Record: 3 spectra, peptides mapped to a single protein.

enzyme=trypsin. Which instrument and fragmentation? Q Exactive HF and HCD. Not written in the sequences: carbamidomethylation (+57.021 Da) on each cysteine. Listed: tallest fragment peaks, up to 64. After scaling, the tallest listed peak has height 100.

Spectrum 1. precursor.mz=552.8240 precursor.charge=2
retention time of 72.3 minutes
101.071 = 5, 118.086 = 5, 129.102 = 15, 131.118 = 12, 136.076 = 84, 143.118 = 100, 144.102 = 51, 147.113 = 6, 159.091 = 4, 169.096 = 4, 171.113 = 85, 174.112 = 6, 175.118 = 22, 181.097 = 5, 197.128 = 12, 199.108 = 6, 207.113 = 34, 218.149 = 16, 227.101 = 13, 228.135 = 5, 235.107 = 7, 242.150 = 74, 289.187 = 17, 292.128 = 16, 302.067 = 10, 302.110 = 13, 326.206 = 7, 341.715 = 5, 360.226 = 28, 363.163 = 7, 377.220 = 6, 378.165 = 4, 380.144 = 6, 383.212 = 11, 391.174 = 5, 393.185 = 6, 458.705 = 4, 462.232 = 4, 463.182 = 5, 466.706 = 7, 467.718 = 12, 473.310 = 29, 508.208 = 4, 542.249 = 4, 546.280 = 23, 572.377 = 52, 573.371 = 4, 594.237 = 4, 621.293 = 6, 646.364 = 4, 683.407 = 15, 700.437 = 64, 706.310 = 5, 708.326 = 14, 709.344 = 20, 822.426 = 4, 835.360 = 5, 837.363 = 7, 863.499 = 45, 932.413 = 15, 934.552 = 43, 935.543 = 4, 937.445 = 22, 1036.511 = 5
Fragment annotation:
143.118,a2+
171.113,b2+
136.076,imm(Y)
242.150,b3+
700.437,y7+
572.377,y6+
863.499,y8+
207.113,internal AY-CO
473.310,y5+
360.226,y4+
289.187,y3+
218.149,y2+
292.128,internal YQ
129.102,y1-H2O+
683.407,y7-NH3+
235.107,internal AY
147.113,y1+
101.071,imm(Q)
228.135,internal QV
462.232,internal AYQV
Assignment: GLAYQVIAAAK
Confidence: almost certain

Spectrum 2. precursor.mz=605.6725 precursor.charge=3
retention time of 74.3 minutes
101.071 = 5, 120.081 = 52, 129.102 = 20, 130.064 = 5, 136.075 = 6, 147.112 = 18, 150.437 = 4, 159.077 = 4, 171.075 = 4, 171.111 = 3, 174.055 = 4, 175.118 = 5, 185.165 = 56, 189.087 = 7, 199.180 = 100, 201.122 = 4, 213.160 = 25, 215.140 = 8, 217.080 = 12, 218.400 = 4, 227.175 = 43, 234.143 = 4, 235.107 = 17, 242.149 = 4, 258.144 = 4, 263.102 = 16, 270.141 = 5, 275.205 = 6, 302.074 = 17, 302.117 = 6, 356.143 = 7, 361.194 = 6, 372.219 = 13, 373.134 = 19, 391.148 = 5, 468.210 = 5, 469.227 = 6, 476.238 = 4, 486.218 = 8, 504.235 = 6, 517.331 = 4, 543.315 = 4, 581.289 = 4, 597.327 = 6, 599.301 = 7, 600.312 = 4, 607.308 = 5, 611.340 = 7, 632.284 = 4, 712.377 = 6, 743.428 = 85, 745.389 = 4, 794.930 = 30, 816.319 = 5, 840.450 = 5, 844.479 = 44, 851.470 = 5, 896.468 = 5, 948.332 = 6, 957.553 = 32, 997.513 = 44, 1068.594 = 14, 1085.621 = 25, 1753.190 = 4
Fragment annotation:
199.180,a2+
743.428,y6+
844.479,y7+
227.175,b2+
957.553,y8+
794.930,y14++
1085.621,y9+
129.102,y1-H2O+
147.112,y1+
1068.594,y9-NH3+
372.219,y6++
217.080,internal TD
215.140,internal LT
599.301,b6-H2O+
356.143,internal PEE
189.087,internal TD-CO
597.327,internal PEELK
469.227,internal PEEL
275.205,y2+
101.071,imm(Q)
851.470,y15++
391.148,internal TDSS
840.450,b8-H2O+
543.315,y9++
517.331,y4+
201.122,internal SI
242.149,internal IQ
Assignment: ILTDSSIQLTPEELKK
Confidence: almost certain

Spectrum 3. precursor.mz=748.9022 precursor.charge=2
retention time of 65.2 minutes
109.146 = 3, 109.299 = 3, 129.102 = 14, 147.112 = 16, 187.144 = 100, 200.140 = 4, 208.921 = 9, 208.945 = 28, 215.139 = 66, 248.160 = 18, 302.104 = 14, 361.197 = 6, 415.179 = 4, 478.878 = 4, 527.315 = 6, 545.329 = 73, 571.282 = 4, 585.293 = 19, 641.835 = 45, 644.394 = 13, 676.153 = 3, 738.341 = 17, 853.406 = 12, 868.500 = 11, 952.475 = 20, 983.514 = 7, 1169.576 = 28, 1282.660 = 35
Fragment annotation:
187.144,a2+
545.329,y5+
215.139,b2+
641.835,y12++
1282.660,y12+
1169.576,y11+
952.475,b9+
585.293,y11++
248.160,y2+
147.112,y1+
129.102,y1-H2O+
644.394,y6+
853.406,b8+
983.514,y9+
527.315,y5-H2O+
415.179,internal LGED
Assignment: TILGEDSHVPSLTK
Confidence: almost certain

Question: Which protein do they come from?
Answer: Fatty acid-binding protein DegV (BSQ49_00415, A0A3S6QRF8, Liquorilactobacillus hordei).

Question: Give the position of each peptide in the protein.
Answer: ILTDSSIQLTPEELKK (7-22), GLAYQVIAAAK (122-132), TILGEDSHVPSLTK (245-258).

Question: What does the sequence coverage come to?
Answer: Together they cover 41 out of 284 residues (14%).